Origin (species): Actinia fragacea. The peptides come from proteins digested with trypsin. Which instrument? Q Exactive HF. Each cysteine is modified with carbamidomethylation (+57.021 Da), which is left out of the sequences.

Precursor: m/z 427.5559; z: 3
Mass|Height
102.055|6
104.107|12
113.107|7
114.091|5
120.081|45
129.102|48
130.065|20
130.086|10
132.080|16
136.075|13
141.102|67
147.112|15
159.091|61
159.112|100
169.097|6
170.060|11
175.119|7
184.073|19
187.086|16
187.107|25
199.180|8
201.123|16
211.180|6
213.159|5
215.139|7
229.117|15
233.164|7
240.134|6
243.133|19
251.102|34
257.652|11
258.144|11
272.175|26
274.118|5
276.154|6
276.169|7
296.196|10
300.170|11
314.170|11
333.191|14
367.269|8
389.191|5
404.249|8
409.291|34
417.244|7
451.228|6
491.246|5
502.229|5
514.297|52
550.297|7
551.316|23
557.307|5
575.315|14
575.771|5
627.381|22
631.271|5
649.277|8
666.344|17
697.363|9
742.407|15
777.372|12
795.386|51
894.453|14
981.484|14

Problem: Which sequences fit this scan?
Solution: LWSVEDFKEK
ID confidence: near certain
Other candidates: none

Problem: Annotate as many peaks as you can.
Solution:
imm(W) 159.091
y6 795.386
y1-H2O 129.102
imm(F) 120.081
a2 272.175
y4 551.316
y5 666.344
y1 147.112
y7 894.453
y8 981.484
y6-H2O 777.372
b2 300.170
y2-H2O 258.144
y1-NH3 130.086
y3 404.249
y2 276.154
imm(E) 102.055
y6-H2O²⁺ 389.191
y8²⁺ 491.246
y9-NH3²⁺ 575.771
internal WSVE 502.229